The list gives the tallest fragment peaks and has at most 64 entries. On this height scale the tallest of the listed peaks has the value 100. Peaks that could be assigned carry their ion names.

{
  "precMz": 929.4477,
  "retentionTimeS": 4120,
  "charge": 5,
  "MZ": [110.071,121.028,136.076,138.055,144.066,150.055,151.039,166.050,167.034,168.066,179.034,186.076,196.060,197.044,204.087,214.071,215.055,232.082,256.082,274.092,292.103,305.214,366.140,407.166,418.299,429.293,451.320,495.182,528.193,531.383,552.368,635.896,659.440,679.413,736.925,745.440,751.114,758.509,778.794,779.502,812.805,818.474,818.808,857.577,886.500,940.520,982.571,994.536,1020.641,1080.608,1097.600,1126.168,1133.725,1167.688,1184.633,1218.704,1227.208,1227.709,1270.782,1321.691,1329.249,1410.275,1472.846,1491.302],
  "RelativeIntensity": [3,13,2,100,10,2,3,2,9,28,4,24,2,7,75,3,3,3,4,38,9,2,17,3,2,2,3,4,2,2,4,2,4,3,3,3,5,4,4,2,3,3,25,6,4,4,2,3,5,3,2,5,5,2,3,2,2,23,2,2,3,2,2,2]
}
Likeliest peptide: no confident match
Measured neutral mass: 4642.202 Da

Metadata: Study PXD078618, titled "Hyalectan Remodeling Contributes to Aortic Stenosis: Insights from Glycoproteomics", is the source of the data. The sample analysed here came from Homo sapiens. Sample details: material: aortic valve leaflet; extract: guanidine HCl extract, glycopeptide enriched (HILIC-Z); multiplexed groups: control valve, noncalcified and calcified regions of diseased valve, pooled reference. Proteins were digested with trypsin. MS instrument: Orbitrap Ascend | fragmentation: HCD.